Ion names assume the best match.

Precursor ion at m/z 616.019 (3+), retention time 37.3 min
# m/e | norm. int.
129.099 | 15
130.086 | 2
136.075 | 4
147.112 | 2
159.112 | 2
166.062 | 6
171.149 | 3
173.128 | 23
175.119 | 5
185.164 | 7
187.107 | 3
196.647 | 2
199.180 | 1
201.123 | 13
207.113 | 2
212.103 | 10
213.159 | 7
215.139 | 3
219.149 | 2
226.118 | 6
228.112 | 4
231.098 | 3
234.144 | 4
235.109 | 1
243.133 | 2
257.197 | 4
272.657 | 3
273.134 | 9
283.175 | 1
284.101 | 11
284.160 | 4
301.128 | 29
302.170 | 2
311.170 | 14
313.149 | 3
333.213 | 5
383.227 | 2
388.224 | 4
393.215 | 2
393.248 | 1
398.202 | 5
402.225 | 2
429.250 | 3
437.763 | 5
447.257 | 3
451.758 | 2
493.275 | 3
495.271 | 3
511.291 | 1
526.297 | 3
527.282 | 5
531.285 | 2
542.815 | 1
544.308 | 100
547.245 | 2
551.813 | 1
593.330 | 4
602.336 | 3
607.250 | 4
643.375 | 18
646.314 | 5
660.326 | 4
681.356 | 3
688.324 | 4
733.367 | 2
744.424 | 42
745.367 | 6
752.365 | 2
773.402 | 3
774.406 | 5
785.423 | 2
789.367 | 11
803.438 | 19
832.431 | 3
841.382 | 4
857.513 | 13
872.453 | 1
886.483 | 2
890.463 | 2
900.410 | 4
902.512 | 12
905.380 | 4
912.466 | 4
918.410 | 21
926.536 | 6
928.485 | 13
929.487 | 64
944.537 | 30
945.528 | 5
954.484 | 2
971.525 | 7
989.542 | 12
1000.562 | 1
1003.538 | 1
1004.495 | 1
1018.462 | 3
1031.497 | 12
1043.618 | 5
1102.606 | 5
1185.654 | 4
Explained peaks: 147.112 y1, 234.144 y2, 333.213 y3, 447.257 y4, 544.308 y5, 272.657 y5++, 643.375 y6, 744.424 y7, 857.513 y8, 944.537 y9, 1043.618 y10, 257.197 b2, 803.438 b7, 402.225 b7++, 902.512 b8, 451.758 b8++, 989.542 b9, 495.271 b9++, 1102.606 b10, 551.813 b10++, 602.336 b11++, 130.086 y1-NH3, 429.250 y4-H2O, 526.297 y5-H2O, 527.282 y5-NH3, 926.536 y9-H2O, 785.423 b7-H2O, 393.215 b7-H2O++, 971.525 b9-H2O, 542.815 b10-H2O++, 1185.654 b11-H2O, 593.330 b11-H2O++, 159.112 VS-CO internal, 187.107 VS internal, 207.113 SF-CO internal, 212.103 PN internal, 215.139 LT internal, 226.118 PQ internal, 235.109 SF internal, 284.160 SLT-H2O internal, 302.170 SLT internal, 311.170 VPN internal, 313.149 PQS internal, 398.202 PNVS internal, 646.314 PQSSFV internal
Best candidate: KKPQSSFVSLTVPNVSK
Reliability: 99%
Competing matches: -
Mods: none; Elemental formula: C83H140N22O25; Monoisotopic mass: 1845.0360 Da; Bond coverage: 11 of 16; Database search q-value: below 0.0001; Protein match: Pentafunctional AROM polypeptide (SMACR_02366, A0A8S8ZL03); Location: 1043-1059; Organism: Sordaria macrospora; Observed mass: 1845.035 Da; Residues the ladder does not order: P3-F7
Likely co-fragmented peptide: SLIEEEENLR [z=2] - 175.119 y1, 201.123 b2, 531.285 y4, 660.326 y5, 789.367 y6, 918.410 y7, 1031.497 y8

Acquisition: The sample was obtained from Sordaria macrospora. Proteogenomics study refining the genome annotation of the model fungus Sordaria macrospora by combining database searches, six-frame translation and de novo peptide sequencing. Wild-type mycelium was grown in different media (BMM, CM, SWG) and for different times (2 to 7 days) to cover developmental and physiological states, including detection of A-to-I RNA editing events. Conditions of this sample: strain: R19027 (wild type); genotype: wild type; genome: PRJNA391581; material: mycelium; time: 7 days; medium: BMM liquid medium; method: trypsin digestion, pH 8. Cleaved with trypsin.